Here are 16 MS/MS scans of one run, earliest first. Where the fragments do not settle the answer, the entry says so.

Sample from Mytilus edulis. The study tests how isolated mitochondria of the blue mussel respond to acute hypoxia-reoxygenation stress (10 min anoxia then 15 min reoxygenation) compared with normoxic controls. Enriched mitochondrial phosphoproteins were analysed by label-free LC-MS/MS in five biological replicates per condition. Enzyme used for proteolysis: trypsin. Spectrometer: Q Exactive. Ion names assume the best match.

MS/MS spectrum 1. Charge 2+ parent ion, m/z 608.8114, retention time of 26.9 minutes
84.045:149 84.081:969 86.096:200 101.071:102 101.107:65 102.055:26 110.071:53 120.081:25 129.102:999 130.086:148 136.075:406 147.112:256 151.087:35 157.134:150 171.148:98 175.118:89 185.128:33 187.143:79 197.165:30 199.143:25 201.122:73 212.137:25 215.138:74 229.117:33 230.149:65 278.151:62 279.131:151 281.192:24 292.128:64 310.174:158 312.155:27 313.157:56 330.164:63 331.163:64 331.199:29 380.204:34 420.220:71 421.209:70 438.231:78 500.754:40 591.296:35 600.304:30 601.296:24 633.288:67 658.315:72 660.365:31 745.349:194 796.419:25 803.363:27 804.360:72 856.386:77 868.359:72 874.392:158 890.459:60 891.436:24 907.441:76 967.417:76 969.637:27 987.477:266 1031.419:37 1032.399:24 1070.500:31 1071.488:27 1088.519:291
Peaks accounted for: [(147.112, "y1 +K"), (310.174, "y2 +Y"), (438.231, "y3 +Q"), (601.296, "y4 +Y"), (658.315, "y5 +G"), (745.349, "y6 +S"), (874.392, "y7 +E"), (987.477, "y8 +L"), (1088.519, "y9 +T"), (230.149, "b2 +KT"), (907.441, "b8"), (1070.500, "b9 +Y"), (129.102, "y1-H2O"), (130.086, "y1-NH3"), (420.220, "y3-H2O"), (421.209, "y3-NH3"), (856.386, "y7-H2O"), (1071.488, "y9-NH3"), (212.137, "b2-H2O"), (101.107, "a1"), (600.304, "p-NH3^2+"), (312.155, "int LES-H2O"), (330.164, "int LES"), (84.045, "E-H2O immonium"), (84.081, "K-NH3 immonium"), (86.096, "L/I immonium"), (101.071, "Q immonium"), (102.055, "E immonium"), (136.075, "Y immonium")]
Top candidate: KTLESGYQYK 99%
PTMs: none; Protein's organism: Mytilus edulis; Observed mass: 1215.608 Da

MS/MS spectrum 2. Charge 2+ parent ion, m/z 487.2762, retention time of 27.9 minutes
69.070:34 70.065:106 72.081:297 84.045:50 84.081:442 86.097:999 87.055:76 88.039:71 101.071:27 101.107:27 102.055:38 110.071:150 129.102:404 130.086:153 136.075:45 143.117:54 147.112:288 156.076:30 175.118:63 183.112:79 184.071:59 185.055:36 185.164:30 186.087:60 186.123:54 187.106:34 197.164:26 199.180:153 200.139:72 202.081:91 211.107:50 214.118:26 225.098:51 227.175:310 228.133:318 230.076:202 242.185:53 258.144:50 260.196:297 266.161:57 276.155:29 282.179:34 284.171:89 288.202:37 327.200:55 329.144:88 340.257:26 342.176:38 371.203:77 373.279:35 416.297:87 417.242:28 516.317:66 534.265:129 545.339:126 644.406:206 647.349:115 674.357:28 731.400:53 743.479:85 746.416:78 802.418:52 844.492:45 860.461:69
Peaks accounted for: [(147.112, "y1 +K"), (416.297, "y3 +LR"), (545.339, "y4 +E"), (644.406, "y5 +V"), (743.479, "y6 +V"), (230.076, "b2 +ND"), (329.144, "b3 +V"), (129.102, "y1-H2O"), (130.086, "y1-NH3"), (87.055, "a1"), (202.081, "a2"), (72.081, "V immonium"), (84.045, "E-H2O immonium"), (84.081, "K-NH3 immonium"), (86.097, "L/I immonium"), (88.039, "D immonium"), (101.107, "K immonium"), (102.055, "E immonium")]
Top candidate: NDVVELRK selected as M+1 90%
PTMs: none; Observed mass: 972.538 Da (M+1 peak)

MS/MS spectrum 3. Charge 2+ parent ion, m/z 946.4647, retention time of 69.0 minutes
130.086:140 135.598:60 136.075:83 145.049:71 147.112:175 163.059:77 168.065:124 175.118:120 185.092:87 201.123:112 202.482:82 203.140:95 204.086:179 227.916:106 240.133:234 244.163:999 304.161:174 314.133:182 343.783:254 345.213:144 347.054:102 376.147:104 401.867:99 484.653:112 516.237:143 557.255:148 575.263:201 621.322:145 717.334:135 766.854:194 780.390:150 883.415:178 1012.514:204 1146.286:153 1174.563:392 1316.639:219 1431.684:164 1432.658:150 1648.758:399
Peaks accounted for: [(147.112, "y1 +K"), (244.163, "y2 +P"), (345.213, "y3 +T"), (621.322, "y5 +FE"), (883.415, "y7 +FD"), (1174.563, "y9 +YK"), (1316.639, "y11 +AA"), (1431.684, "y12 +D"), (780.390, "y13^2+ +K"), (575.263, "b5"), (717.334, "b7 +AA"), (130.086, "y1-NH3"), (185.092, "b2-H2O"), (314.133, "b3-H2O"), (557.255, "b5-H2O"), (136.075, "Y immonium")]
Top candidate: TTEKDAAYKFDFETPK selected as M+1 99%
PTMs: none; Protein's organism: Mytilus edulis; Observed mass: 1890.915 Da (M+1 peak)

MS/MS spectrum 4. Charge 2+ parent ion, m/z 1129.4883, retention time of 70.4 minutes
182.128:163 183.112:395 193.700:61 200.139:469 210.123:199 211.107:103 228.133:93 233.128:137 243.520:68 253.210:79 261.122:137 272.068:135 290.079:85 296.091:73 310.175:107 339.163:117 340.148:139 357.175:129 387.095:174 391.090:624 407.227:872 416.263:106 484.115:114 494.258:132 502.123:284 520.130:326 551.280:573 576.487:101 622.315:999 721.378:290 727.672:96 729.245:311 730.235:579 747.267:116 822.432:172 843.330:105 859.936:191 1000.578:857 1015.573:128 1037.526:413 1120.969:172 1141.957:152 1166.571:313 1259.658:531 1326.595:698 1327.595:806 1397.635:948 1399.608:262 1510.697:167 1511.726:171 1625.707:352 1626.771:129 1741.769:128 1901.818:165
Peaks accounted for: [(310.175, "y2 +YK"), (407.227, "y3 +P"), (494.258, "y4 +S"), (551.280, "y5 +G"), (622.315, "y6 +A"), (721.378, "y7 +V"), (822.432, "y8 +T"), (1037.526, "y10 +NT"), (1166.571, "y11 +E"), (1326.595, "y12 +C(cam)"), (1397.635, "y13 +A"), (228.133, "b2 +QV"), (357.175, "b3 +E"), (210.123, "b2-H2O"), (211.107, "b2-NH3"), (339.163, "b3-H2O"), (340.148, "b3-NH3"), (729.245, "b6-H2O"), (730.235, "b6-NH3"), (200.139, "a2"), (233.128, "int PY-CO"), (261.122, "int PY"), (272.068, "int EC(cam)-H2O"), (290.079, "int EC(cam)"), (391.090, "int C(cam)DD"), (520.130, "int EC(cam)DD"), (1327.595, "y12 isotope")]
Top candidate: QVEC(cam)DDLAC(cam)ENTTVAGSPYK selected as M+1 99%
PTMs: carbamidomethylation on C4 and carbamidomethylation on C9; Protein's organism: Mytilus edulis; Observed mass: 2256.962 Da (M+1 peak)

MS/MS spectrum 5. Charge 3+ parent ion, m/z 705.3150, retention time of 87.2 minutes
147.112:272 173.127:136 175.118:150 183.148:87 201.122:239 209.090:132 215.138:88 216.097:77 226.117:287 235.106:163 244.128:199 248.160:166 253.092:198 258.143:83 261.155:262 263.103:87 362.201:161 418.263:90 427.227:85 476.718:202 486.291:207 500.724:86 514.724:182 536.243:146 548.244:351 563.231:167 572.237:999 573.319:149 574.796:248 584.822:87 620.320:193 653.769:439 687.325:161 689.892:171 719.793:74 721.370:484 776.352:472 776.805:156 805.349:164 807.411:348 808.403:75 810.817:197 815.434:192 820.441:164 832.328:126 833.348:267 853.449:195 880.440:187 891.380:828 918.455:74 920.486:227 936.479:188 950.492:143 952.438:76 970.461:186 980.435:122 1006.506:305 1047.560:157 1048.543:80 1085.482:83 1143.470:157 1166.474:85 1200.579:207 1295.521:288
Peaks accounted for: [(147.112, "y1 +K"), (261.155, "y2 +N"), (362.201, "y3 +T"), (970.461, "y8"), (1085.482, "y9 +D"), (548.244, "b4"), (776.352, "b6 +ID"), (891.380, "b7 +D"), (514.724, "b8^2+ +H"), (1143.470, "b9 +D"), (572.237, "b9^2+"), (653.769, "b10^2+ +Y"), (244.128, "y2-NH3"), (563.231, "b9-H2O^2+"), (810.817, "b13-H2O^2+"), (173.127, "int SL-CO"), (201.122, "int SL"), (215.138, "int LT"), (216.097, "int TN"), (235.106, "int FD-CO"), (253.092, "int DH"), (263.103, "int FD")]
Top candidate: ERFDIDDHDYMNSLTNK selected as M+1 98%
PTMs: none; Protein's organism: Mytilus edulis; Observed mass: 2112.923 Da (M+1 peak)

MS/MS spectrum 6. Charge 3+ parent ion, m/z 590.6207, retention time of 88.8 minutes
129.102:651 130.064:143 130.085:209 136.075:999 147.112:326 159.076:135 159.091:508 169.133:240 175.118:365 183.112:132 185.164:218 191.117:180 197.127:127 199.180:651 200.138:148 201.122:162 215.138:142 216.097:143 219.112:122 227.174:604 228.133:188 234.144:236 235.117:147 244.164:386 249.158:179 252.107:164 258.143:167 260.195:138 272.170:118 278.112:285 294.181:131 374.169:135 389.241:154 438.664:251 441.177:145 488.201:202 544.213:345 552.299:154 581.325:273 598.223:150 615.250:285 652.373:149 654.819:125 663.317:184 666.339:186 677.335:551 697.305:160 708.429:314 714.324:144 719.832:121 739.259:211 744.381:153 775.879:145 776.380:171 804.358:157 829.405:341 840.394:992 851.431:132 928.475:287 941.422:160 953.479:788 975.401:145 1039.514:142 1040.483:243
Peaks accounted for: [(147.112, "y1 +K"), (389.241, "y3 +LE"), (552.299, "y4 +Y"), (666.339, "y5 +N"), (829.405, "y6 +Y"), (928.475, "y7 +V"), (544.213, "b5"), (615.250, "b6 +A"), (714.324, "b7 +V"), (129.102, "y1-H2O"), (130.085, "y1-NH3"), (258.143, "y2-H2O"), (1039.514, "y8-NH3"), (598.223, "b6-NH3"), (697.305, "b7-NH3"), (441.177, "int YNY"), (136.075, "Y immonium")]
Top candidate: C(pam)PGNTAVQVYNYLEK 65% or other 35%
Observed mass: 1768.840 Da

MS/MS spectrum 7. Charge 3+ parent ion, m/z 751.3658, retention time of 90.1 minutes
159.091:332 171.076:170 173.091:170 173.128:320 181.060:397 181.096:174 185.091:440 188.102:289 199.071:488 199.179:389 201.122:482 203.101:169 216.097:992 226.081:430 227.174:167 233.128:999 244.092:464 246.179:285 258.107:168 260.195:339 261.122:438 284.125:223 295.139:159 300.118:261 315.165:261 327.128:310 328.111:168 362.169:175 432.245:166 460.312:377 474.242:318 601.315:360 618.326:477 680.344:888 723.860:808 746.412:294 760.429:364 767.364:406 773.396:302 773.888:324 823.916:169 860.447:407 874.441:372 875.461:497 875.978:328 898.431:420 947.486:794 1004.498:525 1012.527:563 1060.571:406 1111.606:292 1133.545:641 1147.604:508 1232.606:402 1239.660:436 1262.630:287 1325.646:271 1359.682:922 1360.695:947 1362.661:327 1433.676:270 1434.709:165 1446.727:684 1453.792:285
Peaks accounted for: [(246.179, "y2 +VK"), (432.245, "y4 +GE"), (618.326, "y5 +W"), (746.412, "y6 +K"), (860.447, "y7 +N"), (947.486, "y8 +S"), (474.242, "y8^2+"), (1060.571, "y9 +I"), (1262.630, "y11 +SD"), (1359.682, "y12 +P"), (680.344, "y12^2+"), (1446.727, "y13 +S"), (723.860, "y13^2+"), (773.396, "y14^2+ +V"), (823.916, "y15^2+ +T"), (874.441, "y16^2+ +T"), (1004.498, "y18^2+ +PY"), (244.092, "b2 +EN"), (226.081, "b2-H2O"), (216.097, "a2"), (173.128, "int TV-CO"), (185.091, "int SP"), (201.122, "int TV"), (203.101, "int TT"), (233.128, "int PY-CO"), (261.122, "int PY"), (300.118, "int PSD"), (315.165, "int ISN"), (362.169, "int PYT"), (159.091, "W immonium"), (1360.695, "y12 isotope")]
Top candidate: ENPYTTVSPSDISNKWGEVK selected as M+1 99%
PTMs: none; Protein's organism: Mytilus edulis; Observed mass: 2251.076 Da (M+1 peak)

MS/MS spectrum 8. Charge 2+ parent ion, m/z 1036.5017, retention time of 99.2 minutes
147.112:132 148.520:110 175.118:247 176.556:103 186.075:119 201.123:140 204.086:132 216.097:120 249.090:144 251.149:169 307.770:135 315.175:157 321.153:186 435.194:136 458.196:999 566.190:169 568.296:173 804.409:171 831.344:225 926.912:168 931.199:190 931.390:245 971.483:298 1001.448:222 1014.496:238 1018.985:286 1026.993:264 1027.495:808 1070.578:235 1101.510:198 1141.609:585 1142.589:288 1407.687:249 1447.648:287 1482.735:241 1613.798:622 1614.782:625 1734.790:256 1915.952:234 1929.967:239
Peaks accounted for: [(175.118, "y1 +R"), (971.483, "y8"), (1070.578, "y9 +V"), (1141.609, "y10 +A"), (1613.798, "y14"), (458.196, "b4"), (831.344, "b7 +MNQ"), (1001.448, "b9 +VA"), (321.153, "y2-NH3"), (435.194, "y3-NH3"), (315.175, "a3"), (1026.993, "p-H2O^2+"), (1027.495, "p-NH3^2+"), (201.123, "int SL"), (216.097, "int TN")]
Top candidate: GREDMNQVAVFSLATNYR selected as M+1 60% or GREDMN(deam)QVAVFSLATNYR 20% or GREDMNQ(deam)VAVFSLATNYR 5%
The 1 Da shift has two readings: isotope or deamidation.
Protein's organism: Mytilus edulis; Observed mass: 2070.989 Da (M+1 peak)

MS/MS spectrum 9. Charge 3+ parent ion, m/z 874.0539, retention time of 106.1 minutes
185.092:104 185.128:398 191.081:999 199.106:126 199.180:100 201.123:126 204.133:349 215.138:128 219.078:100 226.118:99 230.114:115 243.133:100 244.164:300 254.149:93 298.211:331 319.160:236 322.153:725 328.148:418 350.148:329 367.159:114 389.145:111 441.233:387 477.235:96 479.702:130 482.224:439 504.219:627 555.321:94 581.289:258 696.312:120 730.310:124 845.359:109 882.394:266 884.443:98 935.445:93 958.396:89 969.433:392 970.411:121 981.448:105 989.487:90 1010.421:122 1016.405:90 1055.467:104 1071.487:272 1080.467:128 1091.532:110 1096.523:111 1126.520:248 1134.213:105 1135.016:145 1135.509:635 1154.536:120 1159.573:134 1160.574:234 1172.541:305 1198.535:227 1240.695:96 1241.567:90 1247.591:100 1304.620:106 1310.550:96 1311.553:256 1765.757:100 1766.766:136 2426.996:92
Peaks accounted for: [(204.133, "y2 +GK"), (319.160, "y3 +D"), (482.224, "y4 +Y"), (581.289, "y5 +V"), (696.312, "y6 +D"), (882.394, "y7 +W"), (969.433, "y8 +S"), (1198.535, "y10 +TQ"), (1766.766, "y15"), (1135.509, "y20^2+"), (350.148, "b2 +YW"), (504.219, "b4 +PG"), (1080.467, "y9-NH3"), (322.153, "a2"), (367.159, "int PGPD"), (389.145, "int SWD")]
Top candidate: YWPGPDHPENN(deam)LTQSWDVYDGK selected as M+1 50% or YWPGPDHPEN(deam)NLTQSWDVYDGK selected as M+1 40%
Protein's organism: Mytilus edulis; Observed mass: 2619.140 Da (M+1 peak)

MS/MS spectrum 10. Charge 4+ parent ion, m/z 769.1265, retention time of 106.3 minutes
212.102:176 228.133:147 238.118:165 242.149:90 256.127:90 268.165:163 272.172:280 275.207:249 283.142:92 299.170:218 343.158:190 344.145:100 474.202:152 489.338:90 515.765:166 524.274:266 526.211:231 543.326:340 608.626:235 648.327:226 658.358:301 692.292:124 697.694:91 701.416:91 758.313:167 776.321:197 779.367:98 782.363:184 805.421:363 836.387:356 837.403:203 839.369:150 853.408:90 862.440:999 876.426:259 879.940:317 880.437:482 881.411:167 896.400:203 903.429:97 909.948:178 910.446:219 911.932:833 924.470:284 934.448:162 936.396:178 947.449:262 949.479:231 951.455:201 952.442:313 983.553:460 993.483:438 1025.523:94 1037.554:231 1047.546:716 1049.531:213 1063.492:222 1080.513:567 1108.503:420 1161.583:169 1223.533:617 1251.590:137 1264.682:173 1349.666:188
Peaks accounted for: [(275.207, "y2 +KK"), (489.338, "y4 +TI"), (1047.546, "y9"), (524.274, "y9^2+"), (1161.583, "y10 +N"), (1349.666, "y12 +ST"), (911.932, "y17^2+"), (947.449, "y18^2+ +A"), (299.170, "b3 +AIN"), (876.426, "b8"), (1080.513, "b10 +FG"), (701.416, "y6-CH4SO"), (983.553, "y9-CH4SO"), (515.765, "y9-NH3^2+"), (879.940, "y17-CH4SO^2+"), (903.429, "y17-NH3^2+"), (1063.492, "b10-NH3"), (228.133, "int GVA"), (238.118, "int PGT-H2O"), (256.127, "int PGT"), (268.165, "int VAP"), (343.158, "int PGTS"), (474.202, "int PGTSM"), (880.437, "y17-CH4SO^2+ isotope")]
Top candidate: AINPEFGFFGVAPGTSMSTNPNAM(ox)ETIKK selected as M+1 90%
PTMs: oxidation on M24; Protein's organism: Mytilus edulis; Observed mass: 3072.477 Da (M+1 peak)

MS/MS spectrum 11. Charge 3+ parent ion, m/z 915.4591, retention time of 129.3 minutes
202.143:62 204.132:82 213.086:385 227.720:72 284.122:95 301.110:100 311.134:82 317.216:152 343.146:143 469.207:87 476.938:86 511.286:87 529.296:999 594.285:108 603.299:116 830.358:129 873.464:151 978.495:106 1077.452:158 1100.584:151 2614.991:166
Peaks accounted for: [(204.132, "y2 +GK"), (317.216, "y3 +I"), (529.296, "y5 +PD"), (873.464, "y9"), (1100.584, "y11 +IN"), (1077.452, "b10"), (511.286, "y5-H2O"), (284.122, "b3-H2O"), (469.207, "b5-H2O"), (830.358, "b8-H2O"), (213.086, "int PD"), (301.110, "int GQD")]
Top candidate: EATGQDFVDNPDAALVINSTGVPDIGK selected as M+1 60% or other 40%
Observed mass: 2743.355 Da (M+1 peak)

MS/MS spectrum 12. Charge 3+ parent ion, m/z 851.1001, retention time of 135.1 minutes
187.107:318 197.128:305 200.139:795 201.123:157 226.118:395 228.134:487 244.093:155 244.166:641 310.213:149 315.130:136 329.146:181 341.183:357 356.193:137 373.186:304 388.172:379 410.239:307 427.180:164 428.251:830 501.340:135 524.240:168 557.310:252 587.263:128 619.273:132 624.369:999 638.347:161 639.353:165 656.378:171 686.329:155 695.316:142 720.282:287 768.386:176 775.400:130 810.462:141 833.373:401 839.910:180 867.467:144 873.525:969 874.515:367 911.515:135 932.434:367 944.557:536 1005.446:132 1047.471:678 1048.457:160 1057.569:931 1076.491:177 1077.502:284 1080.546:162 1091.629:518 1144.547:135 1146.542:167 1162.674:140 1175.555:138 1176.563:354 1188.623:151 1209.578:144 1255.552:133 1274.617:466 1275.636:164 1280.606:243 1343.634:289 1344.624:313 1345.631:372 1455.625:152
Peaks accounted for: [(501.340, "y5"), (873.525, "y8 +PQF"), (944.557, "y9 +A"), (1091.629, "y10 +F"), (1162.674, "y11 +A"), (1144.547, "b10"), (200.139, "y2-H2O"), (201.123, "a2")]
Top candidate: EVKDMDIVDVN(deam)EAFAPQFLAVAK selected as M+1 65% or EVKDMDIVDVNEAFAPQFLAVAK selected as M+2 25%
The 1 Da shift has two readings: isotope or deamidation.
Observed mass: 2550.278 Da (M+1 peak)

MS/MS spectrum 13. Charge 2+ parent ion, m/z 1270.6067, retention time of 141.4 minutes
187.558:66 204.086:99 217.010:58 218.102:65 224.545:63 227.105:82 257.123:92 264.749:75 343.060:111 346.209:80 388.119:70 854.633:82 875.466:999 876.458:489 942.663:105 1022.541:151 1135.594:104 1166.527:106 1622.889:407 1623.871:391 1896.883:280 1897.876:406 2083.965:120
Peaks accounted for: [(346.209, "y3 +AQK"), (875.466, "y8"), (1022.541, "y9 +F"), (1135.594, "y10 +L"), (1896.883, "y16"), (257.123, "b3 +AAN"), (1897.876, "y16 isotope")]
Top candidate: AANSLADPEEYENLFPGFVEAQK selected as M+1 50% or AANSLADPEEYEN(deam)LFPGFVEAQK 40%
The 1 Da shift has two readings: isotope or deamidation.
Observed mass: 2539.199 Da (M+1 peak)

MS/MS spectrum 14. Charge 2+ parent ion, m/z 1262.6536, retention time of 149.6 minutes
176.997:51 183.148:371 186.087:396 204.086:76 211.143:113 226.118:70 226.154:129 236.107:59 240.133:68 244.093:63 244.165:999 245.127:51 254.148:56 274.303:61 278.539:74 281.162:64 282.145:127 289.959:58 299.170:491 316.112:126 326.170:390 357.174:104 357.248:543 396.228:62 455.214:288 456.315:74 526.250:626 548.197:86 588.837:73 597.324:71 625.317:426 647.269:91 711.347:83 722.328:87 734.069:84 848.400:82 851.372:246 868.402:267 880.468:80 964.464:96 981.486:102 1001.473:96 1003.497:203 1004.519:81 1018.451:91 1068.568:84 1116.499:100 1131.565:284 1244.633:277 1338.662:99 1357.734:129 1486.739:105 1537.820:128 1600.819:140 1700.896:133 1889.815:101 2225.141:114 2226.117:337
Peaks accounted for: [(244.165, "y2 +PK"), (357.248, "y3 +I"), (456.315, "y4 +V"), (1131.565, "y10"), (1357.734, "y12 +LL"), (1600.819, "y14 +NE"), (2225.141, "y20"), (186.087, "b2 +NA"), (299.170, "b3 +I"), (226.154, "y2-H2O"), (281.162, "b3-H2O"), (282.145, "b3-NH3"), (316.112, "int DEA"), (326.170, "int PID"), (357.174, "int NEL"), (455.214, "int PIDE"), (526.250, "int PIDEA"), (625.317, "int PIDEAV")]
Top candidate: NAIPIDEAVNELLQDGDM(ox)IVIPK selected as M+1 98%
PTMs: oxidation on M18; Protein's organism: Mytilus edulis; Observed mass: 2523.293 Da (M+1 peak)

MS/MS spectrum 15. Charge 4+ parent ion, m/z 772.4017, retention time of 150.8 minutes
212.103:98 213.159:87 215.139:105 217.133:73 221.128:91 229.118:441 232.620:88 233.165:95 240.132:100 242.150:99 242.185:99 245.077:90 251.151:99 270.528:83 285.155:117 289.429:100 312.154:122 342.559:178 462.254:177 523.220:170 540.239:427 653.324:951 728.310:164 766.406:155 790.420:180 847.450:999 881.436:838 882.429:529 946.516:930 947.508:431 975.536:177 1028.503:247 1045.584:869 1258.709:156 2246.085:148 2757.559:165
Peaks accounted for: [(462.254, "y4"), (790.420, "y7 +QSL"), (847.450, "y8 +G"), (946.516, "y9 +V"), (1045.584, "y10 +V"), (1258.709, "y12 +NV"), (212.103, "b2 +NP"), (540.239, "b6"), (653.324, "b7 +I"), (766.406, "b8 +I"), (881.436, "b9 +D"), (1028.503, "b10 +F"), (229.118, "int ID"), (240.132, "int PAA"), (242.150, "int GIA"), (285.155, "int ANV")]
Top candidate: NPAADAIIDFVAGC(cam)NGGIANVVVGQSLDTVK selected as M+1 70% or NPAADAIIDFVAGC(cam)N(deam)GGIANVVVGQSLDTVK 15%
The 1 Da shift has two readings: isotope or deamidation.
Protein's organism: Mytilus edulis; Observed mass: 3085.578 Da (M+1 peak)

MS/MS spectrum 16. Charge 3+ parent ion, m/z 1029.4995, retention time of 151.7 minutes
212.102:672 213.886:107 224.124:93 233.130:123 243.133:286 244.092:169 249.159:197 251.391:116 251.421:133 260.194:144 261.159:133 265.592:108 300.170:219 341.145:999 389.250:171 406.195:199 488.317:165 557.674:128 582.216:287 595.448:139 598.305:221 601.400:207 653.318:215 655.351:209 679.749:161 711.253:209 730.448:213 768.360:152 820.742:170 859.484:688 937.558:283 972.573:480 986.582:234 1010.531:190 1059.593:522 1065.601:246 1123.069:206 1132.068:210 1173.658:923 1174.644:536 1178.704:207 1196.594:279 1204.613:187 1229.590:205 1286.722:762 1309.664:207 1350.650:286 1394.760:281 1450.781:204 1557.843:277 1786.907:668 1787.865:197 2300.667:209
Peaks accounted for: [(389.250, "y3 +ITR"), (488.317, "y4 +V"), (601.400, "y5 +I"), (730.448, "y6 +E"), (859.484, "y7 +E"), (972.573, "y8 +L"), (1059.593, "y9 +S"), (1173.658, "y10 +N"), (1286.722, "y11 +L"), (582.216, "b5")]
Top candidate: SSMEFINQNDDLNQYLNSLEEIVITR selected as M+1 75% or other 25%
Observed mass: 3085.477 Da (M+1 peak)